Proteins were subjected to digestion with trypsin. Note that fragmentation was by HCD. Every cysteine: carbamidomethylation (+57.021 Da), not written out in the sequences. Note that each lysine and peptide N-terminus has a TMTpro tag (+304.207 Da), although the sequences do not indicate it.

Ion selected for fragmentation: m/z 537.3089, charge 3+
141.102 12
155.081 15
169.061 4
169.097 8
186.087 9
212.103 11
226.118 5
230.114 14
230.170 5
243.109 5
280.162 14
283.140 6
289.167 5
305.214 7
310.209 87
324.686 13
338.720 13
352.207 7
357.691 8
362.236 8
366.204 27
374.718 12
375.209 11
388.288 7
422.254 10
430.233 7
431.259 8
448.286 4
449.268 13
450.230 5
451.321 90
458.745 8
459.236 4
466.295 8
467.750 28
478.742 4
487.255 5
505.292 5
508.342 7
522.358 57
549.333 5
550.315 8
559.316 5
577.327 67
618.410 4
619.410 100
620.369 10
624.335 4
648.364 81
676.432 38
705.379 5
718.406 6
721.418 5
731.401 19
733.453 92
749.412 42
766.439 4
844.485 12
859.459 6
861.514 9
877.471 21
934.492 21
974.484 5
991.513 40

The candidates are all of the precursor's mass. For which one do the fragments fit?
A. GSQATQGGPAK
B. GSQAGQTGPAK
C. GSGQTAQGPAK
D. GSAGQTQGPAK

It is A, GSQATQGGPAK.

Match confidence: secure, 99%
Assignments:
* 451.321 = y1
* 522.358 = y2
* 619.410 = y3
* 310.209 = y3^2+
* 676.432 = y4
* 338.720 = y4^2+
* 733.453 = y5
* 861.514 = y6
* 431.259 = y6^2+
* 362.236 = b1
* 449.268 = b2
* 577.327 = b3
* 648.364 = b4
* 749.412 = b5
* 877.471 = b6
* 934.492 = b7
* 991.513 = b8
* 844.485 = y6-17
* 559.316 = b3-18
* 731.401 = b5-18
* 859.459 = b6-18
* 974.484 = b8-17
* 549.333 = a3
* 620.369 = a4
* 721.418 = a5
* 141.102 = PA-28 internal
* 155.081 = GP internal
* 169.097 = PA internal
* 186.087 = QG internal
* 212.103 = GGP internal
* 226.118 = GPA internal
* 230.114 = TQ internal
* 243.109 = QGG internal
* 283.140 = GGPA internal
* 305.214 = intact tag